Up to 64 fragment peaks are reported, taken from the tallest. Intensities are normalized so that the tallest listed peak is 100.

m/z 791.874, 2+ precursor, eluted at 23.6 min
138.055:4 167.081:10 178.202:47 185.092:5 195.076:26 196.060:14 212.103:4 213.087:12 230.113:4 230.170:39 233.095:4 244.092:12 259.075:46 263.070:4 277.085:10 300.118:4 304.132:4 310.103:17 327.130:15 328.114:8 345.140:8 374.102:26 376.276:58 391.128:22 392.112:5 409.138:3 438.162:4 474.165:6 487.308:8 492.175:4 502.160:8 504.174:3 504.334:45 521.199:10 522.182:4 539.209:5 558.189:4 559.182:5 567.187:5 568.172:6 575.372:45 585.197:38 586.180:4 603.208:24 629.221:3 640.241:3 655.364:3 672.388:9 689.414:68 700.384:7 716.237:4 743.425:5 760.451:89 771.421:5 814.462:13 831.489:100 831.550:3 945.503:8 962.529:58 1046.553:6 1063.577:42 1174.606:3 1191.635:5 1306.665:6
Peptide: EM[+15.9949]DQTMAANAQK[+229.1629] (confident)
Modifications: oxidation on M2 and a TMT 6/10/11-plex tag on K12
Elemental formula: C60[13C]4H108N17[15N]O24S2
Monoisotopic mass: 1581.7330 Da
Matched intensity: 77%
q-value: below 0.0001
Source protein: UMP-CMP kinase (Cmpk1, Q9DBP5)
Protein positions: 75-86
Protein's organism: Mus musculus
Residues the ladder does not order: E1-M2
Identified fragments: 212.103 = QT-H2O internal, 213.087 = b2-CH4SO, 230.113 = QT internal, 230.170 = whole tag, 233.095 = TM internal, 244.092 = DQ internal, 259.075 = b2-H2O, 263.070 = M[+15.9949]D internal, 277.085 = b2, 304.132 = TMA internal, 327.130 = DQT-H2O internal, 328.114 = b3-CH4SO, 345.140 = DQT internal, 374.102 = b3-H2O, 376.276 = y1, 391.128 = M[+15.9949]DQ internal, 392.112 = b3, 487.308 = y2-NH3, 492.175 = M[+15.9949]DQT internal, 502.160 = b4-H2O, 504.334 = y2, 575.372 = y3, 603.208 = b5-H2O, 672.388 = y4-NH3, 689.414 = y4, 743.425 = y5-NH3, 760.451 = y5, 814.462 = y6-NH3, 831.489 = y6, 945.503 = y7-NH3, 962.529 = y7, 1046.553 = y8-NH3, 1063.577 = y8, 1174.606 = y9-NH3, 1191.635 = y9, 1306.665 = y10

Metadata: The origin of the sample is Mus musculus. Liver lysed in 8 M urea/TEAB, digested with LysC and trypsin, TMT 10-plex labelled, basic pH reverse-phase fractionation into 24 fractions, each run 2 h on Easy nLC 1200 with Orbitrap Fusion Lumos, HCD MS2. Sample conditions: run type: fraction series; material: liver; genotype: Hlcs floxed; time: 24 h fasted; tmt mix: eGFP-injected control and iCre-injected Hlcs liver knockout; fraction: 15. Enzyme: trypsin. Fragmentation was carried out by HCD, with Orbitrap Fusion Lumos as the instrument.